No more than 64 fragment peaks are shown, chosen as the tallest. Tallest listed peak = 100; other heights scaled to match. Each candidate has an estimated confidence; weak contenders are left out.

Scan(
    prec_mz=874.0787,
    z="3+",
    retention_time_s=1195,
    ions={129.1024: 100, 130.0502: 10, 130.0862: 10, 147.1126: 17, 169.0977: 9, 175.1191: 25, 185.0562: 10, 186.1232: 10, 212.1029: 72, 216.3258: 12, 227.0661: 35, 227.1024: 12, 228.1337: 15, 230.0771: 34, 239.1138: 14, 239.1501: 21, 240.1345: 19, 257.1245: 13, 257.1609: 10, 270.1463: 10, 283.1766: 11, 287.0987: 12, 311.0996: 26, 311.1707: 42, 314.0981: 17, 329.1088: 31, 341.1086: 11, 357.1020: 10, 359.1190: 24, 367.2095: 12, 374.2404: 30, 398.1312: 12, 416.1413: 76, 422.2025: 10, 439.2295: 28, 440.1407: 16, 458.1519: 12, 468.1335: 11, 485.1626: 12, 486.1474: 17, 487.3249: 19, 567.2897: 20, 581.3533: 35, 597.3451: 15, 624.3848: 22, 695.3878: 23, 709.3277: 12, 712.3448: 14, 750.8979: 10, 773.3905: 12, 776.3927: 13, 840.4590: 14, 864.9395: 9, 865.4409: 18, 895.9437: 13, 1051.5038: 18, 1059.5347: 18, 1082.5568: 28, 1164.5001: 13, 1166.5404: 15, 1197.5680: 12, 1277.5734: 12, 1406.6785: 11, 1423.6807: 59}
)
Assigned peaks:
m/z 147.1126: y1 +K
m/z 374.2404: y3 +NI
m/z 487.3249: y4 +L
m/z 624.3848: y5 +H
m/z 840.4590: y7 +SE
m/z 1082.5568: y10 +GGQ
m/z 1423.6807: y13 +PED
m/z 712.3448: y13^2
m/z 776.3927: y14^2 +K
m/z 1059.5347: y19^2
m/z 130.0502: b1 +[Acetyl]-S
m/z 359.1190: b3 +DN
m/z 416.1413: b4 +G
m/z 129.1024: y1-H2O
m/z 130.0862: y1-NH3
m/z 895.9437: y16-NH3^2
m/z 227.0661: b2-H2O
m/z 341.1086: b3-H2O
m/z 398.1312: b4-H2O
m/z 485.1626: b5-H2O
m/z 486.1474: b5-NH3
m/z 1277.5734: b12-NH3
m/z 230.0771: internal DGG
m/z 287.0987: internal DNG
m/z 311.1707: internal PNV
m/z 439.2295: internal PNVQ
m/z 567.2897: internal PNVQQ
m/z 695.3878: internal PNVQQK
Call: [Acetyl]-SDNGSPNVQQKPEDGGQSEHLNIK, confident, 99%
Elemental formula: C107H170N34O43; Precursor error: -0.7 ppm; Backbone bonds with an ion: 12 of 23; Protein match: Ubiquitin-like protein (AA0117_g6438, A0A177DJS9); Observed mass: 2619.214 Da; Order not fixed by the main ion series: D2-N3, P6-Q10, P12-D14, G15-Q17, S18-E19, N22-I23

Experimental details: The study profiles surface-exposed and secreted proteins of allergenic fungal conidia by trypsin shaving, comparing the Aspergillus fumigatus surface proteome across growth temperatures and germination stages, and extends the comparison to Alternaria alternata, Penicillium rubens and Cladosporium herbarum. Conditions of this sample: organism: Alternaria alternata; material: resting conidia. Proteolysis was carried out with trypsin. Measurements were performed with Q Exactive as the instrument.